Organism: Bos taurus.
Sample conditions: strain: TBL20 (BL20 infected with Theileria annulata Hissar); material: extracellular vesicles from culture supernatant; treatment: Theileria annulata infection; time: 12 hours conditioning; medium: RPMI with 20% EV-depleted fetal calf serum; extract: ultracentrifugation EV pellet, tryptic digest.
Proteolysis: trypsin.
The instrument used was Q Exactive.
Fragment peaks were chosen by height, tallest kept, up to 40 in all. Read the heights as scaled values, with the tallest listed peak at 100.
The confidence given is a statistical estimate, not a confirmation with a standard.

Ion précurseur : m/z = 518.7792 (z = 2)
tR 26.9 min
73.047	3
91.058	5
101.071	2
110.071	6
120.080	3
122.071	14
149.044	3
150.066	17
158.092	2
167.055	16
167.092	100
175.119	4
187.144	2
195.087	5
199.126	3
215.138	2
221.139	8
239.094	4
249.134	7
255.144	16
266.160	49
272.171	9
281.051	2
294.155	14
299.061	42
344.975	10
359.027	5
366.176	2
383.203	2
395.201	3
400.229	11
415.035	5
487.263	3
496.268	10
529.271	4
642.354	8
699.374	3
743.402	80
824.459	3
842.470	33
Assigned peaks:
175.119,y(1)
272.171,y(2)
400.229,y(3)
529.271,y(4)
642.354,y(5)
743.402,y(6)
842.470,y(7)
195.087,b(1)
294.155,b(2)
395.201,b(3)
158.092,y(1)-17
255.144,y(2)-17
824.459,y(7)-18
167.092,a(1)
266.160,a(2)
187.144,int TL-28
215.138,int TL
101.071,imm(Q)
110.071,imm(H)
Assignment: [Carbamidomethyl]-HVTLEQPR (50%); alternatively H[Carbamidomethyl]VTLEQPR (40%)
These differ only in where the modification sits.